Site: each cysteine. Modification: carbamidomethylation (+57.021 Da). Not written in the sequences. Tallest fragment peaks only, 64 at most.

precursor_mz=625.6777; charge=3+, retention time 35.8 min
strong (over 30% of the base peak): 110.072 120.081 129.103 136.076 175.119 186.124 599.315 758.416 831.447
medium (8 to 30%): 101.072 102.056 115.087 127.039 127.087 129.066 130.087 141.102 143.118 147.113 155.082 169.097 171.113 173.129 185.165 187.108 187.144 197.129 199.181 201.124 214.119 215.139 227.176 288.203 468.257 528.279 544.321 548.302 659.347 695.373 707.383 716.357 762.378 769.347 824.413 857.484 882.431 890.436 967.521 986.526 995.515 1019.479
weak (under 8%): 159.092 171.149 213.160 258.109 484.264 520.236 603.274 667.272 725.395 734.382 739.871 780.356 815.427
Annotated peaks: {"147.113": "y1", "548.302": "y5", "695.373": "y6", "824.413": "y7", "831.447": "y15^2+", "214.119": "b2", "129.103": "y1-18", "130.087": "y1-17", "186.124": "a2", "468.257": "int PVRD", "102.056": "E immonium", "120.081": "F immonium"}
Assignment: NVPVRDGVTIEFSTNVK 90%
Monoisotopic mass: 1873.9898 Da; Intensity explained: 31%; Bond coverage: 5 of 16; Observed mass: 1874.011 Da; Residues whose order the peaks leave open: N1-V2, P3-I10, S13-V16

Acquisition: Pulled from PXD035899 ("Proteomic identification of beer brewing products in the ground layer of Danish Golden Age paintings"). Palaeoproteomic analysis of the ground layer of canvas paintings from the Danish Golden Age, to identify the protein-based materials used. Samples from ten paintings were digested and measured by LC-MS/MS alongside laboratory blanks, and the data were also processed with a metabolomics workflow. Experimental condition: material: painting ground layer (canvas). Proteins were subjected to digestion with trypsin. Mass spectrometer Q Exactive HF, fragmentation HCD.